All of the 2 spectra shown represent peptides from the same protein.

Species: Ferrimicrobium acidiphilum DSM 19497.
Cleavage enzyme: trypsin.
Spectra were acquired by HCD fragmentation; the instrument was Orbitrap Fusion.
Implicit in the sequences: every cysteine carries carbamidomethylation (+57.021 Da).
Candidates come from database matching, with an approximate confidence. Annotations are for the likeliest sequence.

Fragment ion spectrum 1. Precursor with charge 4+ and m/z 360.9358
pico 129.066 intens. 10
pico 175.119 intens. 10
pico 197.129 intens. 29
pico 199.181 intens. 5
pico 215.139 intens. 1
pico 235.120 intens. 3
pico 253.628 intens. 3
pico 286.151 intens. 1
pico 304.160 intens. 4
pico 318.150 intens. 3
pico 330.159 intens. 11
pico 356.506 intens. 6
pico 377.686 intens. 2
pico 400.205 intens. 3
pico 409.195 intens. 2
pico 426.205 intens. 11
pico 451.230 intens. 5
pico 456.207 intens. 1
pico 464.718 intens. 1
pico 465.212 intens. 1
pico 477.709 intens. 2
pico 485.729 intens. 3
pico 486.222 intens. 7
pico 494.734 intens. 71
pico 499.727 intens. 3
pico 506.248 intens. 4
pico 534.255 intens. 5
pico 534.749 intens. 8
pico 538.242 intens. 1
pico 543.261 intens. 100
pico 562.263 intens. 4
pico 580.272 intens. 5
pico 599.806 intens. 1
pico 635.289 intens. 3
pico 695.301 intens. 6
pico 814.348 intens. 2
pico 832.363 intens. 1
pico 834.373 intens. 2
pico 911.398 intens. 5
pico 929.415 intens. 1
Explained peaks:
- y1 +R, 175.119
- y2 +E, 304.160
- y3 +F, 451.230
- y4 +E, 580.272
- y5 +D, 695.301
- y6^2+ +R, 426.205
- y7^2+ +H, 494.734
- y7^3+, 330.159
- y8^2+ +P, 543.261
- y9^2+ +I, 599.806
- y9^3+, 400.205
- y2-18, 286.151
- y4-18, 562.263
- y6-17, 834.373
- y7-18^2+, 485.729
- y7-17^2+, 486.222
- y8-18^2+, 534.255
- y8-17^2+, 534.749
- a2, 215.139
- PH internal, 235.120
- HRD internal, 409.195
- PHRD internal, 506.248
- HRDE internal, 538.242
- PHRDE internal, 635.289
Suggested sequence: EIIPHRDEFER, 0.99

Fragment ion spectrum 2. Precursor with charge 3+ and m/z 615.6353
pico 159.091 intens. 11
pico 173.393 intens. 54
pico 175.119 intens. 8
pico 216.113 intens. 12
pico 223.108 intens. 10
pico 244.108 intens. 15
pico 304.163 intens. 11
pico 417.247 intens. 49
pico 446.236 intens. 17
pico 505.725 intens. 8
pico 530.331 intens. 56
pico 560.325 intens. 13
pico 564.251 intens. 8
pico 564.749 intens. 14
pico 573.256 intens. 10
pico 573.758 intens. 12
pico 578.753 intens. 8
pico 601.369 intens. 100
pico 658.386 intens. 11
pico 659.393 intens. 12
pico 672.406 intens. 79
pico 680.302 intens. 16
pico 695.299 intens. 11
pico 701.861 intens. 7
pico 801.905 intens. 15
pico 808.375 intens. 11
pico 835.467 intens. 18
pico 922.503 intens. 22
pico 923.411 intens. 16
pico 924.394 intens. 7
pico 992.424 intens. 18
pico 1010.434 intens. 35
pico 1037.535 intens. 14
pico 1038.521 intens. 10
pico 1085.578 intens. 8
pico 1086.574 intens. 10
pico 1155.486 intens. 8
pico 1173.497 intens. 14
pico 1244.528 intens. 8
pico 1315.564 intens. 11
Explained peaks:
- y1 +R, 175.119
- y2 +E, 304.163
- y3 +I, 417.247
- y4 +L, 530.331
- y5 +A, 601.369
- y6 +A, 672.406
- y7 +Y, 835.467
- y8 +S, 922.503
- y9 +D, 1037.535
- b2 +GW, 244.108
- b6, 695.299
- b7 +I, 808.375
- b8 +D, 923.411
- b9 +S, 1010.434
- b9^2+, 505.725
- b10 +Y, 1173.497
- b11 +A, 1244.528
- b12 +A, 1315.564
- b9-18, 992.424
- b10-18, 1155.486
- a2, 216.113
- imm(W), 159.091
Suggested sequence: GWAEHNIDSYAALIER, 0.99

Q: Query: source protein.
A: Hydrolase (FEAC_13020, A0A0D8FV39).

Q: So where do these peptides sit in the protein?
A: GWAEHNIDSYAALIER (62-77), EIIPHRDEFER (243-253).

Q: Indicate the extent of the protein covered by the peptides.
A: Coverage: 27 of 350 residues, 8%.